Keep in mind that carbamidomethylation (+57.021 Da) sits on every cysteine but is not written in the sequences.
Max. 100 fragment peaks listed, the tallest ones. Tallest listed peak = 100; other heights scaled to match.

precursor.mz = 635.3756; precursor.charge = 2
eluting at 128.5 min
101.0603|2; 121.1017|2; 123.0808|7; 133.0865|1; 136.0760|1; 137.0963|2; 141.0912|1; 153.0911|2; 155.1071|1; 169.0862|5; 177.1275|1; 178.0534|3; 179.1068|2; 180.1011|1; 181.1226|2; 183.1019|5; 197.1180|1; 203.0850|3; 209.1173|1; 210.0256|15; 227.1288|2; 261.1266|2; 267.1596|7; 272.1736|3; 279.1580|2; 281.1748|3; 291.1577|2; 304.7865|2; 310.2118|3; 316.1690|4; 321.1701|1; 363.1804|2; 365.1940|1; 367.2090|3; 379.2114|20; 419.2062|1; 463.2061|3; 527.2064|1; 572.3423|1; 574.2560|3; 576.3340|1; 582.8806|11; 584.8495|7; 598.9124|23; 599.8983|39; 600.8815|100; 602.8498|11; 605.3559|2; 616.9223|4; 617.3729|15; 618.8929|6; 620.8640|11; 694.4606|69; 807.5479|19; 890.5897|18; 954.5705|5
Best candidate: MAIM(+15.99)LPLVIPR (prob. 0.99)
Molecular formula: C58H104N14O13S2
Monoisotopic mass: 1268.7349 Da
Error: +1.4 ppm
Backbone bonds with an ion: 5 of 10
Taxon: Chlamydomonas reinhardtii
Measured neutral mass: 1268.737 Da
Order not shown by the fragments: M1-A2, P6-I9, P10-R11
Assignments:
203.0850 → b2
272.1736 → y2
310.2118 → int(PLV)
316.1690 → b3
463.2061 → b4
694.4606 → y6
807.5479 → y7
954.5705 → y8

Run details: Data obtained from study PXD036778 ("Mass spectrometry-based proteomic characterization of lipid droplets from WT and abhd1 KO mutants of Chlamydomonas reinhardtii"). Species: Chlamydomonas reinhardtii. Lipid droplets were isolated from nitrogen-starved Chlamydomonas reinhardtii wild type and two abhd1 insertional knockout mutants. Label-free proteomics compares the LD protein composition between the mutants and wild type, with three replicates each. Recorded for this sample: material: isolated lipid droplets; treatment: nitrogen starvation; genotype: wild type. Protease for the digest: trypsin. These spectra were measured on Q Exactive HF.